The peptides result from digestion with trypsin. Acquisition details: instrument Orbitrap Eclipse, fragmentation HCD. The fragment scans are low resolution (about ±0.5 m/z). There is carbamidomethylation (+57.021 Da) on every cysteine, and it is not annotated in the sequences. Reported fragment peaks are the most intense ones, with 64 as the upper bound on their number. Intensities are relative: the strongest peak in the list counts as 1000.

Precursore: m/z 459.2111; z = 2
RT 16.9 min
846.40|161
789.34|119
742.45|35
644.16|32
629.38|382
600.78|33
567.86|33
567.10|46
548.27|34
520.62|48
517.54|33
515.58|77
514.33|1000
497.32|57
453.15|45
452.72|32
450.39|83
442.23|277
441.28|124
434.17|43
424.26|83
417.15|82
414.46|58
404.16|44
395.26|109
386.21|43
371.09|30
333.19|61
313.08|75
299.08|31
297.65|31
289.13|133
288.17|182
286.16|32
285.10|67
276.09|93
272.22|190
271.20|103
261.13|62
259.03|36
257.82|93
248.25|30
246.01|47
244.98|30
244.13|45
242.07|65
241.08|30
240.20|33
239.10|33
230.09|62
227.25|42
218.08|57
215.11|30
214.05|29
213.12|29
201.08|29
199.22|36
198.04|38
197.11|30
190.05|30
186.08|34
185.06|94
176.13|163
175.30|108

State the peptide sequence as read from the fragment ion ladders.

Taking the precursor at m/z 459.2111 with its charge of 2+, we get a neutral mass of 916.408 Da.

y ions, from the C-terminus, starting at water plus a proton (19.018):
y1 175.30: +156.28 = R
y2 288.17: +112.87 = L/I
y3 417.15: +128.98 = E
y4 514.33: +97.18 = P
y5 629.38: +115.05 = D
y6 789.34: +159.96 = C(+57.02)
y7 846.40: +57.06 = G
The last y ion falls 71.01 short of MH+, which corresponds to A

b ladder (N-terminus first), start = proton (1.007):
b? 289.13: +288.12 = possibly C(+57.02) + K/Q
b? 404.16: +115.03 = D

The peptide AGCDPELR is the match, with a theoretical mass of 916.407 Da. The steps do not tell L from I, so the letters chosen there are not shown by the ladders.

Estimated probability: 0.99
Peak annotations:
  175.30 y1
  257.82 y4++
  261.13 a3
  271.20 y2-NH3 or b3-H2O
  288.17 y2
  289.13 b3
  395.26 y6++
  404.16 b4
  417.15 y3
  450.39 parent-H2O++
  497.32 y4-NH3
  514.33 y4
  629.38 y5
  789.34 y6
  846.40 y7